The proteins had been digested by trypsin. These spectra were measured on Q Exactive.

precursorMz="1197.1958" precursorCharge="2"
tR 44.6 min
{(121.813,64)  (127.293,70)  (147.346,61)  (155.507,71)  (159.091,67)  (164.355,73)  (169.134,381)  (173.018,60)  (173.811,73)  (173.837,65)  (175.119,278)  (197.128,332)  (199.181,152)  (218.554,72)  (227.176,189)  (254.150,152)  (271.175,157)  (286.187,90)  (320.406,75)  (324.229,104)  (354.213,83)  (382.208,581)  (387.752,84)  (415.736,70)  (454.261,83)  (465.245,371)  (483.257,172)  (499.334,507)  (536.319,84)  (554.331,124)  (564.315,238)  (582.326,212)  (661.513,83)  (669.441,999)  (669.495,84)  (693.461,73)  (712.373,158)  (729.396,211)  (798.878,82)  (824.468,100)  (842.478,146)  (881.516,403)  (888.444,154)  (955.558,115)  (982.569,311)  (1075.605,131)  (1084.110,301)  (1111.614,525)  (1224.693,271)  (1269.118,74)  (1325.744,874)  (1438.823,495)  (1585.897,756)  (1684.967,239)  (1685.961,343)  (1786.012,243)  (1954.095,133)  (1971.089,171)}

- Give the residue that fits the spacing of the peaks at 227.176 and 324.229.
  Taking the difference yields 97.053, in agreement with proline (P), residue mass 97.053.

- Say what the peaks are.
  {"175.119": "y1 +R", "499.334": "y4 +PVK", "669.441": "y6 +GI", "881.516": "y8 +PD", "982.569": "y9 +T", "1111.614": "y10 +E", "1224.693": "y11 +I", "1325.744": "y12 +T", "1438.823": "y13 +I", "1585.897": "y14 +F", "1684.967": "y15 +V", "1786.012": "y16 +T", "1971.089": "y18 +GQ", "1084.110": "y20++ +PV", "227.176": "b2 +LL", "324.229": "b3 +P", "955.558": "b9", "286.187": "y2-NH3", "1075.605": "y20-NH3++", "199.181": "a2", "169.134": "internal-PV-CO", "197.128": "internal-PV", "254.150": "internal-PVG", "382.208": "internal-PVGQ", "483.257": "internal-PVGQT", "582.326": "internal-PVGQTV", "1685.961": "y15 isotope"}

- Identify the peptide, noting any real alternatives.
  LLPVGQTVFITIETPDGIPVKR
P(correct): 99%
Competing matches: none

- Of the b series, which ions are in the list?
  b2, b3 and b9.

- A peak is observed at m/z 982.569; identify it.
  At m/z 982.569: y9, corresponding to the last 9 residues (TPDGIPVKR), charge 1+.

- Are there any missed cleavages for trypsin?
  The missed-cleavage count is 1, with no cut after K21.